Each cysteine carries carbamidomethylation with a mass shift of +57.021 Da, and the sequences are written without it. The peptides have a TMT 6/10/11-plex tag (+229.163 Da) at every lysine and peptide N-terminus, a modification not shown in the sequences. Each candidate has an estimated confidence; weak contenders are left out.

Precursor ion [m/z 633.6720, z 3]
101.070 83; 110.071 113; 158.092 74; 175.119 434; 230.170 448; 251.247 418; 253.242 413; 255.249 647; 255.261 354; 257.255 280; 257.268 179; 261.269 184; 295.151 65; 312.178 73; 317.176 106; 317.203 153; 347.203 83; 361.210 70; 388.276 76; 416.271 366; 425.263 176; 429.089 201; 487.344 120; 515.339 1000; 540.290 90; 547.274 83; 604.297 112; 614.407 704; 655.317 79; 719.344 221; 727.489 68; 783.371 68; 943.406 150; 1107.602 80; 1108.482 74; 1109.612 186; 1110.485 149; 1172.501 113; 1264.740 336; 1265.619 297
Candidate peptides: {"SVVVITQCQDDLHR": "99%"}
Molecular formula: C77[13C]4H136N23[15N]O26S; Calculated mass: 1897.9883 Da; Error: +3.1 ppm; Share of listed intensity explained: 50%; Source protein: NAD-dependent protein deacylase sirtuin-5, mitochondrial (SIRT5, A0A3Q2G5X5); Residues: 129-142; Species: Cyprinodon variegatus; Neutral mass: 1897.994 Da
Peaks accounted for:
101.070 83 = imm. Q; 110.071 113 = imm. H; 158.092 74 = y1-NH3; 175.119 434 = y1; 230.170 448 = intact tag; 251.247 418 = ?; 253.242 413 = ?; 255.249 647 = ?; 255.261 354 = ?; 257.255 280 = ?; 257.268 179 = ?; 261.269 184 = ?; 295.151 65 = y2-NH3; 312.178 73 = y2; 317.176 106 = ?; 317.203 153 = b1; 347.203 83 = ?; 361.210 70 = ?; 388.276 76 = a2; 416.271 366 = b2; 425.263 176 = y3; 429.089 201 = ?; 487.344 120 = a3; 515.339 1000 = b3; 540.290 90 = y4; 547.274 83 = ?; 604.297 112 = ?; 614.407 704 = b4; 655.317 79 = y5; 719.344 221 = ?; 727.489 68 = b5; 783.371 68 = y6; 943.406 150 = y7; 1107.602 80 = ?; 1108.482 74 = ?; 1109.612 186 = ?; 1110.485 149 = ?; 1172.501 113 = y9; 1264.740 336 = ?; 1265.619 297 = ?

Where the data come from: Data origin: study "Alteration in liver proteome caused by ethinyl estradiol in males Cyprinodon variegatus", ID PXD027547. Organism: Cyprinodon variegatus. The sample: run type: fraction series; material: liver; sex: male; TMT mix: 5 ethinyl estradiol 100 ng/L pools and 5 solvent control (DMSO) pools; time: 7 days exposure. Digestion enzyme: trypsin. MS instrument: LTQ Orbitrap Elite.